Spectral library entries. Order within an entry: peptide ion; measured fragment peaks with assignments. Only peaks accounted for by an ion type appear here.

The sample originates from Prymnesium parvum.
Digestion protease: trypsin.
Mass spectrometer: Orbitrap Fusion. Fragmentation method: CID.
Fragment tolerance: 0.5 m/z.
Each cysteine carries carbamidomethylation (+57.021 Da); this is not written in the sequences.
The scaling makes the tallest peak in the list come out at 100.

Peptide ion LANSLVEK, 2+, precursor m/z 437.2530
147.11,6 y1
157.17,21 a2
185.15,37 b2
276.08,7 y2
299.13,4 b3
369.22,9 b4-NH3
375.20,11 y3
376.32,2 y3 13C
428.26,21 precursor-H2O^2+
488.34,4 y4
499.35,5 b5
575.27,13 y5
598.32,3 b6
689.45,100 y6
727.46,6 b7
760.41,18 y7
Confidence: very strong, 99%

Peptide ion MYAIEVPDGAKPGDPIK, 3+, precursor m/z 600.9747
260.20,2 y2
267.14,47 a2
295.08,32 b2
357.22,16 y3
358.20,4 y3 13C
366.11,31 b3
367.20,8 b3 13C
455.18,3 y4-NH3
479.22,15 b4
480.23,6 b4 13C
590.21,3 b5-H2O
626.28,4 y6
662.35,53 y13^2+
707.41,6 b6
708.31,3 b6 13C
718.33,14 y14^2+
753.88,41 y15^2+
754.42,100 y7
804.40,9 b7
835.91,16 y16^2+
Confidence: very strong, 99%

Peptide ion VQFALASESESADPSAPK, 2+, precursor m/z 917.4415
315.32,35 y3
499.30,66 y5
559.20,34 b5
614.29,39 y6
630.40,32 b6
685.32,46 y7
772.39,53 y8
846.46,85 b8
884.42,31 y9-NH3
908.44,42 precursor-H2O^2+
988.45,47 y10
1117.50,43 y11
1204.67,99 y12
1220.53,41 b12
1275.43,66 y13
1335.54,100 b13
1370.66,30 y14-H2O
1572.74,31 b16-H2O
1590.80,91 b16
Confidence: very strong, 99%

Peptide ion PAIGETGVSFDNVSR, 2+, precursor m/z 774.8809
262.10,12 y2
282.20,17 b3
311.19,4 a4
339.20,10 b4
440.21,8 a5
458.30,7 y4-NH3
468.27,25 b5
475.25,46 y4
551.26,23 b6-H2O
569.32,15 b6
590.31,28 y5
608.34,11 b7-H2O
626.34,12 b7
691.27,43 y13^2+
697.45,9 a8
707.33,13 b8-H2O
725.41,38 b8
726.44,52 y14^2+
737.34,28 y6
765.97,3 precursor-H2O^2+
807.41,5 y7-NH3
812.35,6 b9
824.46,100 y7
923.53,17 y8
962.42,10 y9-H2O
980.56,48 y9
1074.56,13 b11
1081.52,37 y10
1210.65,7 y11
1267.59,19 y12
Confidence: very strong, 99%

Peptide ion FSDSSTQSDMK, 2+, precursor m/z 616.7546
207.11,23 a2
235.08,25 b2
278.17,32 y2
332.14,14 b3-H2O
350.17,20 b3
351.01,3 b3 13C
393.20,13 y3
409.25,8 a4
419.11,9 b4-H2O
437.20,25 b4
438.21,5 b4 13C
480.24,35 y4
506.13,7 b5-H2O
524.14,8 b5
590.27,9 y5-H2O
607.74,53 precursor-H2O^2+
608.28,100 y5
709.28,39 y6
710.26,11 y6 13C
735.37,6 b7-H2O
753.31,13 b7
796.40,39 y7
797.39,10 y7 13C
840.41,6 b8
883.45,35 y8
884.37,14 y8 13C
937.32,8 b9-H2O
955.31,36 b9
956.30,10 b9 13C
998.43,69 y9
999.45,37 y9 13C
1058.45,6 a10
1085.49,16 y10
1086.50,21 b10
Confidence: very strong, 99%